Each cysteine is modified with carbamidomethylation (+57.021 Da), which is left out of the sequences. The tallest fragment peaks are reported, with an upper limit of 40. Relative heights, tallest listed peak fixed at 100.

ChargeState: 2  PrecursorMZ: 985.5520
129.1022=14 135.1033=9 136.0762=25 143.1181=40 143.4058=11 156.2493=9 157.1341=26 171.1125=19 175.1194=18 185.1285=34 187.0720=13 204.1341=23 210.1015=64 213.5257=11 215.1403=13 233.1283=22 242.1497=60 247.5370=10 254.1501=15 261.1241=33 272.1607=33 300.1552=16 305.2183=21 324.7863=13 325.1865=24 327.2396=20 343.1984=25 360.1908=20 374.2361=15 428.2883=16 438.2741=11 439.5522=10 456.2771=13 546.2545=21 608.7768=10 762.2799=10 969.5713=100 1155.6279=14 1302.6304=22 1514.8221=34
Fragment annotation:
129.1022 y1-H2O
136.0762 immonium Y
157.1341 a2
185.1285 b2
204.1341 y2
242.1497 b3
254.1501 internal-GIT-H2O
272.1607 internal-GIT
325.1865 internal-LQT-H2O
343.1984 internal-LQT
360.1908 internal-PYV
374.2361 y4
428.2883 a5
438.2741 b5-H2O
456.2771 b5
546.2545 internal-PYVAD
969.5713 y10
1155.6279 y12
1514.8221 y15
Candidates, best first:
1. ALGITPYVADPGLQTVGIGK | good, 90%
Mods: none
Formula: C90H148N22O27
Monoisotopic mass: 1969.0884 Da
Intensity explained: 57%
Order not shown by the fragments: A1-L2, I4-T5, P6-V8, A9-D10, P11-V16, G17-I18, G19-K20

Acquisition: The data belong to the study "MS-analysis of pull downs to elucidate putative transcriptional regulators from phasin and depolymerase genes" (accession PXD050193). Material from Cupriavidus necator H16 was analysed. Promoter pull-down assays with crude protein extracts of a Ralstonia eutropha (Cupriavidus necator) H16-derived PHA copolymer-producing strain were used to find putative transcriptional regulators of the phasin gene phaP1 and the depolymerase genes phaZ3 and phaZ5. Extracts came from the growth phase (24 h, basal PHA) and the PHA-accumulation phase (72 h) on canola oil. Recorded for this sample: strain: Re2058/pCB113 (derived from H16); material: promoter pull-down eluate from crude protein extract; medium: mineral salts medium with canola oil and urea; treatment: promoter DNA pull-down. The proteins were cleaved with trypsin. Instrument of acquisition: Q Exactive HF. Charge deconvolution was applied to those fragments whose charge was readable.